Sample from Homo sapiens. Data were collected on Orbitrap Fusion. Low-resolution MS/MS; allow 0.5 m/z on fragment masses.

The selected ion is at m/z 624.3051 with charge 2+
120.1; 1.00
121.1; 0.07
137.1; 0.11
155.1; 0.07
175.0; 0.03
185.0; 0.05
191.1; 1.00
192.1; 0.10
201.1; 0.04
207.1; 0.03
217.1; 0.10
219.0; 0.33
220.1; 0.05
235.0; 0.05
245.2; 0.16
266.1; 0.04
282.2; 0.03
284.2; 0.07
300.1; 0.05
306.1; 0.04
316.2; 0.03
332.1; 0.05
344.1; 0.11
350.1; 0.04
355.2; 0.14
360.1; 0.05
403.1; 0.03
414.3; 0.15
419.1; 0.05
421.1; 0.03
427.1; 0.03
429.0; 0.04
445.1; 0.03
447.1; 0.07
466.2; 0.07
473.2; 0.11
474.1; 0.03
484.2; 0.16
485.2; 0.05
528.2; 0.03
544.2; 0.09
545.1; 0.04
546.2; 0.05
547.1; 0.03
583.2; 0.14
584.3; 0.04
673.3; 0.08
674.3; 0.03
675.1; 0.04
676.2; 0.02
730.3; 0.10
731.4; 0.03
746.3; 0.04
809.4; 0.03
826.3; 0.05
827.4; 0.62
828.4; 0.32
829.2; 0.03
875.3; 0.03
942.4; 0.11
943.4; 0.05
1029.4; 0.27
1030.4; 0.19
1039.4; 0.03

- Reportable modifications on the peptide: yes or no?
  Yes. Modification(s): a heavy SILAC label on K11.

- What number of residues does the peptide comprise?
  Number of residues: 11.

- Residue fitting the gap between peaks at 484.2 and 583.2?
  It works out to 99.0, which fits valine (V) (residue mass 99.1).

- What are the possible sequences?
  AFSDPFVEAEK[Label:13C(6)15N(2)] - secure, 99%

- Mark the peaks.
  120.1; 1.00 Imm-F
121.1; 0.07 unknown
137.1; 0.11 y1-H2O
155.1; 0.07 y1
175.0; 0.03 unknown
185.0; 0.05 unknown
191.1; 1.00 a2
192.1; 0.10 unknown
201.1; 0.04 b2-H2O
207.1; 0.03 unknown
217.1; 0.10 unknown
219.0; 0.33 b2
220.1; 0.05 unknown
235.0; 0.05 unknown
245.2; 0.16 unknown
266.1; 0.04 y2-H2O
282.2; 0.03 unknown
284.2; 0.07 y2
300.1; 0.05 unknown
306.1; 0.04 b3
316.2; 0.03 unknown
332.1; 0.05 unknown
344.1; 0.11 unknown
350.1; 0.04 unknown
355.2; 0.14 y3
360.1; 0.05 unknown
403.1; 0.03 b4-H2O
414.3; 0.15 y7++
419.1; 0.05 unknown
421.1; 0.03 b4
427.1; 0.03 unknown
429.0; 0.04 unknown
445.1; 0.03 unknown
447.1; 0.07 unknown
466.2; 0.07 y4-H2O
473.2; 0.11 unknown
474.1; 0.03 unknown
484.2; 0.16 y4
485.2; 0.05 y4 iso1
528.2; 0.03 unknown
544.2; 0.09 unknown
545.1; 0.04 unknown
546.2; 0.05 unknown
547.1; 0.03 unknown
583.2; 0.14 y5
584.3; 0.04 y5 iso1
673.3; 0.08 unknown
674.3; 0.03 unknown
675.1; 0.04 unknown
676.2; 0.02 unknown
730.3; 0.10 y6
731.4; 0.03 y6 iso1
746.3; 0.04 b7-H2O
809.4; 0.03 y7-H2O
826.3; 0.05 unknown
827.4; 0.62 y7
828.4; 0.32 y7 iso1
829.2; 0.03 unknown
875.3; 0.03 b8-H2O
942.4; 0.11 y8
943.4; 0.05 y8 iso1
1029.4; 0.27 y9
1030.4; 0.19 y9 iso1
1039.4; 0.03 unknown

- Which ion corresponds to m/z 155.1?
  m/z 155.1 is assigned as y1, that is, the last residue (K), charge 1+.

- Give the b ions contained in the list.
  b2, b3 and b4.